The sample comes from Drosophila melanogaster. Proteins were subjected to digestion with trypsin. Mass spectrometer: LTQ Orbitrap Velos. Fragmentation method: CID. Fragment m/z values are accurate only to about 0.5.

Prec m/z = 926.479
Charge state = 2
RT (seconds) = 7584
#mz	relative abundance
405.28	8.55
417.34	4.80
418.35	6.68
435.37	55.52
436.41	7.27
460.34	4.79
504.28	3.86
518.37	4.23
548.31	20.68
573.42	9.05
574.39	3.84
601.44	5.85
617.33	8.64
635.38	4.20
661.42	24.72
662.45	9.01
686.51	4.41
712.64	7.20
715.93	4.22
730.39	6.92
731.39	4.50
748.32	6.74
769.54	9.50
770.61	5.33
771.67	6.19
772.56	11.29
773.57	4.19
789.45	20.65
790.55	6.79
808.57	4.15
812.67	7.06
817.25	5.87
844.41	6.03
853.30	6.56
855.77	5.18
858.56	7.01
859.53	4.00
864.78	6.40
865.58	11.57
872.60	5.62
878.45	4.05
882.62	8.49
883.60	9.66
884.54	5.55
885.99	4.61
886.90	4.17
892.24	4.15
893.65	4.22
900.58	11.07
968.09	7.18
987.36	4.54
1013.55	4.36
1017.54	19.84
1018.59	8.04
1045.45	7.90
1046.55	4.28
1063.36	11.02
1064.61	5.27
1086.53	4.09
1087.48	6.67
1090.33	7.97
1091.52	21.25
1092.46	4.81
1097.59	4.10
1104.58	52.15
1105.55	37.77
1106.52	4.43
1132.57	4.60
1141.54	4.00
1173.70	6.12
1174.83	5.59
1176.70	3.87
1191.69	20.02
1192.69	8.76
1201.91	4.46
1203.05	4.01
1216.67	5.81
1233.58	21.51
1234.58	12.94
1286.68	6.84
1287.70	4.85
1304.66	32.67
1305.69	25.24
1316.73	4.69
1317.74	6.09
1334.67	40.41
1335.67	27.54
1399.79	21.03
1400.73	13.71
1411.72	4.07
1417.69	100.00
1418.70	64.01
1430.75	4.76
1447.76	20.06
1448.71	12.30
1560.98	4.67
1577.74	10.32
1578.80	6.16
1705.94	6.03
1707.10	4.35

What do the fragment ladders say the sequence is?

The precursor at m/z 926.479 with charge 2+ has a neutral mass of 1850.943 Da.

y-ion ladder, read starting at the C-terminus, from H2O plus a proton (19.018):
y? 435.37: +416.35 = a gap, left open
y? 548.31: +112.94 = L/I
y? 661.42: +113.11 = L/I
y? 789.45: +128.03 = K/Q
y? 1017.54: +228.09 = a mass that would fit D + L/I, or E + V, or M + P, or N + N
y? 1104.58: +87.04 = S
y? 1233.58: +129.00 = E
y? 1334.67: +101.09 = T
y? 1447.76: +113.09 = L/I
From the final y ion to the whole peptide (MH+): 404.19 = a gap, left open

b series, read from the N-terminus, beginning at a proton (1.007):
b? 405.28: +404.27 = a gap, left open
b? 518.37: +113.09 = L/I
b? 748.32: +229.95 = a mass that would fit D + D, or E + T, or M + V
b? 1191.69: +443.37 = a gap, left open
b? 1304.66: +112.97 = L/I
b? 1417.69: +113.03 = L/I
b? 1577.74: +160.05 = C(+57.02)
The gap from the last b ion to the whole peptide (MH+, less water) is 256.20, which corresponds to tentatively K/Q + K/Q

Putting the steps together: [404.27]LTES[228.09](K/Q)LLC(+57.02)[256.20]. This is not a full sequence. Read L as L or I.

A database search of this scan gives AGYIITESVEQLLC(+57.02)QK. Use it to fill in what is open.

AGYI accounts for the 404.27 gap (calc. 404.206).
VE accounts for the 228.09 gap (calc. 228.111).
QK accounts for the 256.20 gap (calc. 256.154).
The peptide's calculated mass is 1850.945 Da.

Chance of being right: 99%
Identified fragments: b(4) at 405.28, y(3) at 435.37, y(3)+i at 436.41, b(5) at 518.37, y(4) at 548.31, b(6)-18 at 601.44, y(10)(2+) at 617.33, y(5) at 661.42, y(5)+i at 662.45, b(7)-18 at 730.39, b(7) at 748.32, y(6) at 789.45, y(6)+i at 790.55, y(8) at 1017.54, y(8)+i at 1018.59, b(10)-18 at 1045.45, b(10)-18+i at 1046.55, y(9)-18 at 1086.53, y(9)-17 at 1087.48, y(9) at 1104.58, y(9)+i at 1105.55, b(11) at 1191.69, b(11)+i at 1192.69, y(10)-17 at 1216.67, y(10) at 1233.58, y(10)+i at 1234.58, b(12)-18 at 1286.68, b(12) at 1304.66, b(12)+i at 1305.69, y(11)-18 at 1316.73, y(11)-17 at 1317.74, y(11) at 1334.67, y(11)+i at 1335.67, b(13)-18 at 1399.79, b(13) at 1417.69, b(13)+i at 1418.70, y(12)-17 at 1430.75, y(12) at 1447.76, y(12)+i at 1448.71, b(14) at 1577.74, b(14)+i at 1578.80